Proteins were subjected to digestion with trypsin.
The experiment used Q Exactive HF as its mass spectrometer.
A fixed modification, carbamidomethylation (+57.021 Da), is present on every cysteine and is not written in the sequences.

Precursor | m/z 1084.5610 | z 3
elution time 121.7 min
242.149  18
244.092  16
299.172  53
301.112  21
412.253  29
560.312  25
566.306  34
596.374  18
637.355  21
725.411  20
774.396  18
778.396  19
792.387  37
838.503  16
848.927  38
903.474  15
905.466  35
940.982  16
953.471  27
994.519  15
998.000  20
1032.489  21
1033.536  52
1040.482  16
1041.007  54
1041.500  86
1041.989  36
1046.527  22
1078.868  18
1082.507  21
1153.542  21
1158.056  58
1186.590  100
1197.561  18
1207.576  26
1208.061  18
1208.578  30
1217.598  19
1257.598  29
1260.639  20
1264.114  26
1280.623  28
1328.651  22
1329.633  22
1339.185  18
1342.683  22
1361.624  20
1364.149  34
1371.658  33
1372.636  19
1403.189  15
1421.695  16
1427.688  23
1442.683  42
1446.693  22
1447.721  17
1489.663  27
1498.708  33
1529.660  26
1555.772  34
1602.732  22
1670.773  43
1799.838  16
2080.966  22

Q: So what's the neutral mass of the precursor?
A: By the relation M = (m/z − 1.00728) × 3, M is 3250.661 Da.

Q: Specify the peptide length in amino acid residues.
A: A total of 29 residues.

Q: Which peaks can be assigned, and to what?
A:
560.312	y4
774.396	y6
1280.623	y10
1427.688	y11
1498.708	y12
1670.773	y14
1799.838	y15
2080.966	y18
1041.007	y18^2
1158.056	y20^2
1207.576	y21^2
1264.114	y22^2
1328.651	y23^2
1364.149	y24^2
299.172	b3
412.253	b4
596.374	b6
725.411	b7
838.503	b8
1032.489	y18-17^2
1078.868	prec-17^3
244.092	int(GDA)
1041.500	y18^2 iso1

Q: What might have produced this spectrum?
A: GLQLLAELVFSPALEGDAFQSQYVN(+0.98)QEKR
Estimated confidence: 90%

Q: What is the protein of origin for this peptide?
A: Metalloprotease (BATR1942_06230, A0ABM5LWT2), residues 112 to 140.